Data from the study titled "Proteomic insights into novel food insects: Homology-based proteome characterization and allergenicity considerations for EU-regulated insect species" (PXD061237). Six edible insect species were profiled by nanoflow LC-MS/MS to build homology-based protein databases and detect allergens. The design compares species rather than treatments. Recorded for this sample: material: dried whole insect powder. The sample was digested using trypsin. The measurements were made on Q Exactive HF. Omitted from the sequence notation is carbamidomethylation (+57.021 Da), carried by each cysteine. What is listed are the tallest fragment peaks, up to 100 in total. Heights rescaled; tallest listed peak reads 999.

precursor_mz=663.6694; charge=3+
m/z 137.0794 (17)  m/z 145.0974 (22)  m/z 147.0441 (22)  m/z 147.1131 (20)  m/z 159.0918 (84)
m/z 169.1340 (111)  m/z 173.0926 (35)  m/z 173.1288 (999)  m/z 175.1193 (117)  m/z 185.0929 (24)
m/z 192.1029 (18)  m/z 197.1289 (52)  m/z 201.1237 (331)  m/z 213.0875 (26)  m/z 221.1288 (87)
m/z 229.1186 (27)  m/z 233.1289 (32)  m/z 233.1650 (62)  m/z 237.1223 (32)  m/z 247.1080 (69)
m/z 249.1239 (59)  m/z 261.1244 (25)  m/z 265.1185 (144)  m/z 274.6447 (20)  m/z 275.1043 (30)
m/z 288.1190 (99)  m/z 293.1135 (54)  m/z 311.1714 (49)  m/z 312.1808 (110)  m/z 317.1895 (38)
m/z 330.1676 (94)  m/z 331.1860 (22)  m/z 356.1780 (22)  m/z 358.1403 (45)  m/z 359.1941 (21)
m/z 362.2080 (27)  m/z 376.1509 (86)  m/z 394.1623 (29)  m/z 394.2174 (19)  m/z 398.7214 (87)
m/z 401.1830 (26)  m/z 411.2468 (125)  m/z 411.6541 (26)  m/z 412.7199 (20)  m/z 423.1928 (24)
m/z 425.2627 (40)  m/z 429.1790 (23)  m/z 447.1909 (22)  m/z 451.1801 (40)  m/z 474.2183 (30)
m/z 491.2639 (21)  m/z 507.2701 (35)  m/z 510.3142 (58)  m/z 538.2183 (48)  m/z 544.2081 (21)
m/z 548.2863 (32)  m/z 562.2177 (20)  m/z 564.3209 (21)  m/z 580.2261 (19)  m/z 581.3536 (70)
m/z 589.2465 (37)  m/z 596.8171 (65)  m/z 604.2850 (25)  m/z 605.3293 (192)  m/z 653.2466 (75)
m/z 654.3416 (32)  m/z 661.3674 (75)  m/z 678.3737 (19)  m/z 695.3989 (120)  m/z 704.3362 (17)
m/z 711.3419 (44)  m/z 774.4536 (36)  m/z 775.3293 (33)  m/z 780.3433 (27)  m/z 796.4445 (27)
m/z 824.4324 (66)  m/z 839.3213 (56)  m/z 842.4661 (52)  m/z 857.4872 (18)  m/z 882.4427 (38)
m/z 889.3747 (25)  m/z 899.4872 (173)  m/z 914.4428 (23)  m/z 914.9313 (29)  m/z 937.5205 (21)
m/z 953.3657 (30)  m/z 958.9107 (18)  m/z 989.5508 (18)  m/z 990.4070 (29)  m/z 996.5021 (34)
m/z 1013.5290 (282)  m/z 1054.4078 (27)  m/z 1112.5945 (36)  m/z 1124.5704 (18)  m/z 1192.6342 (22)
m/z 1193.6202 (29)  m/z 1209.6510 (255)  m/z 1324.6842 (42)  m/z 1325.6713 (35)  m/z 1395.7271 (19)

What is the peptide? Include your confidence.
- TVEYTADPVNGFNAVVHR: 0.99

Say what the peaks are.
173.13: a(2), 201.12: b(2), 1013.53: y(9), 1209.65: y(11), 605.33: y(11)++, 899.49: y(8), 265.12: internal-YT, 411.25: y(3), 695.40: y(6), 175.12: y(1), 169.13: internal-PV-CO, 312.18: y(2), 288.12: internal-TAD, 330.17: b(3), 376.15: internal-EYT-H2O, 581.35: y(5), 247.11: internal-YT-H2O, 596.82: y(11)-NH3++, 510.31: y(4), 293.11: internal-EY, 197.13: internal-PV, 842.47: y(7), 311.17: internal-PVN, 1324.68: y(12), 451.18: internal-YTAD, 1112.59: y(10), 173.09: internal-TA, 507.27: y(9)++, 996.50: y(9)-NH3, 237.12: internal-YT-CO, 548.29: y(10)-NH3++, 275.10: internal-EY-H2O, 394.16: internal-EYT, 780.34: b(7), 229.12: internal-VE, 213.09: internal-DP, 185.09: internal-DP-CO, 1192.63: y(11)-NH3, 145.10: internal-TA-CO, 564.32: y(5)-NH3, 394.22: y(3)-NH3, 678.37: y(6)-NH3, 1395.73: y(13)

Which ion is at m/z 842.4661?
At m/z 842.4661: y(7), corresponding to the last 7 residues (FNAVVHR), charge 1+.

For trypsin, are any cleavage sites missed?
No missed cleavages.